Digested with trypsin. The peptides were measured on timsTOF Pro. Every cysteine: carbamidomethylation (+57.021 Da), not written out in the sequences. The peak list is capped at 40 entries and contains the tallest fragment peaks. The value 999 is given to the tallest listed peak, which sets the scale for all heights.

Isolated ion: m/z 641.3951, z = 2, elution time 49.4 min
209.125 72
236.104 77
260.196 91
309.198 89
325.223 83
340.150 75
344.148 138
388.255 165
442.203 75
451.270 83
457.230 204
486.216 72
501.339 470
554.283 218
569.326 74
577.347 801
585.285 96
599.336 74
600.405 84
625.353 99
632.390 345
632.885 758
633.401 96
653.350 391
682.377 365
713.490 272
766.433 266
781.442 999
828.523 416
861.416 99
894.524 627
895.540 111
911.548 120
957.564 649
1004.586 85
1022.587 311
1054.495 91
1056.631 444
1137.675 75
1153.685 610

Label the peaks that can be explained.
260.196 → y_2 +LK
388.255 → y_3 +Q
501.339 → y_4 +L
600.405 → y_5 +V
713.490 → y_6 +L
828.523 → y_7 +D
957.564 → y_8 +E
1056.631 → y_9 +V
1153.685 → y_10 +P
577.347 → y_10^2+
325.223 → b_3 +KPV
682.377 → b_6 +EDL
781.442 → b_7 +V
894.524 → b_8 +L
1022.587 → b_9 +Q
209.125 → b_2-17
1004.586 → b_9-18
632.390 → precursor-18^2+
632.885 → precursor-17^2+
344.148 → internal VED
457.230 → internal VEDL
554.283 → internal PVEDL
653.350 → internal PVEDLV

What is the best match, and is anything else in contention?
- KPVEDLVLQLK [0.99]